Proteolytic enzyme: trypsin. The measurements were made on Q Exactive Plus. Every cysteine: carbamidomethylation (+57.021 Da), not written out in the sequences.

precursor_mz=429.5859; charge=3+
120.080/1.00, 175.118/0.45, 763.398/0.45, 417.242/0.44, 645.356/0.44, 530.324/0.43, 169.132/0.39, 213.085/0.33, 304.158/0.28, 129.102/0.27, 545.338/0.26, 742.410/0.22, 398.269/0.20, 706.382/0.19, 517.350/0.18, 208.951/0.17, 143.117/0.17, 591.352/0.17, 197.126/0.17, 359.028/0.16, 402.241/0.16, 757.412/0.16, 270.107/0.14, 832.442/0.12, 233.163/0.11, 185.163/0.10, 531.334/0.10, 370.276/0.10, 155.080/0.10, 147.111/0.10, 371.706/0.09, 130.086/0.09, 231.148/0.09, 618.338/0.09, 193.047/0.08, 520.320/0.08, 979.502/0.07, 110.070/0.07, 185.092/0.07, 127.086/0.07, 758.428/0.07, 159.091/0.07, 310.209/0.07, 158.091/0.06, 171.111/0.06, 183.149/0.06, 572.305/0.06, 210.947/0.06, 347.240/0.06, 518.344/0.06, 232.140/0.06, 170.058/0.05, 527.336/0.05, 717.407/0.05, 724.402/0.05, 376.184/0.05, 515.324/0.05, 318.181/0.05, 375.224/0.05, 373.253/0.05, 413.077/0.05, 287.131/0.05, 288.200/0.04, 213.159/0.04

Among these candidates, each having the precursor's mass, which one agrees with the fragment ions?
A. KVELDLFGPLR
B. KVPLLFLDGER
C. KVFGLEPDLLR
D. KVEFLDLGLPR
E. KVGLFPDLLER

Candidate E. The b and y ions that match come to 2 for A, 2 for B, 5 for C, 1 for D and 10 for E.

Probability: 99%
Peak annotations: 120.080: Imm-F; 175.118: y1; 417.242: y3; 645.356: y5; 530.324: y4; 213.085: internal PD; 304.158: y2; 545.338: b5; 742.410: y6; 398.269: b4; 143.117: internal GL-CO; 757.412: b7; 370.276: a4; 371.706: y6²⁺; 185.092: internal PD-CO; 158.091: y1-NH3; 171.111: internal GL; 527.336: b5-H2O; 724.402: y6-H2O; 318.181: internal GLF; 287.131: y2-NH3